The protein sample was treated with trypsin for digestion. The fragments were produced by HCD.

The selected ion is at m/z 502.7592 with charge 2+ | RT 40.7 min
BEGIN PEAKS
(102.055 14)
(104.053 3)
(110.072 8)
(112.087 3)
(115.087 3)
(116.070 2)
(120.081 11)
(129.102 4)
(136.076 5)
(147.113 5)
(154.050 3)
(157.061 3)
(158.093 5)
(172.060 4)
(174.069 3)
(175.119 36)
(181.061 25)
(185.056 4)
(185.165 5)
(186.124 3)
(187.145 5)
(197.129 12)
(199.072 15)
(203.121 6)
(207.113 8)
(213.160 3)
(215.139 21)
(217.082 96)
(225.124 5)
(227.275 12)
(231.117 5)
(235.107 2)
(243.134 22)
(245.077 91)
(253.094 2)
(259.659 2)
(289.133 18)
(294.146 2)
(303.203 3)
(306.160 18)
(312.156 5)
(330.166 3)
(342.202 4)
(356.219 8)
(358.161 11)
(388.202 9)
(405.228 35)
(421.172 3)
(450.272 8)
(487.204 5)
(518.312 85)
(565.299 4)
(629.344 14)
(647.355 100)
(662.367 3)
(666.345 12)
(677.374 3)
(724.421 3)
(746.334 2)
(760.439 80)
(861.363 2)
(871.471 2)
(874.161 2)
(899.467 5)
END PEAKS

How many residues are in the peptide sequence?
Number of residues: 8.

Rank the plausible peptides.
DELEIVMR
Probability correct: 99%

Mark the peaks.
{"y(1)": 175.119, "y(2)": 306.160, "y(3)": 405.228, "y(4)": 518.312, "y(4)++": 259.659, "y(5)": 647.355, "y(6)": 760.439, "b(2)": 245.077, "b(3)": 358.161, "b(4)": 487.204, "y(1)-NH3": 158.093, "y(2)-NH3": 289.133, "y(3)-NH3": 388.202, "y(5)-H2O": 629.344, "y(7)-H2O": 871.471, "a(2)": 217.082, "a(3)": 330.166, "int IV-CO": 185.165, "int VM-CO": 203.121, "int IV": 213.160, "int EL-CO": 215.139, "int EL-H2O": 225.124, "int VM": 231.117, "int EL": 243.134, "int EIV": 342.202, "int LEI": 356.219, "immonium E": 102.055, "immonium M": 104.053, "immonium R-NH3": 112.087}

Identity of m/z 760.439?
m/z 760.439 is y(6): the last 6 residues (LEIVMR), charge 1+.

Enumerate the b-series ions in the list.
b2, b3 and b4.

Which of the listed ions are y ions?
y1, y2, y3, y4, y5 and y6.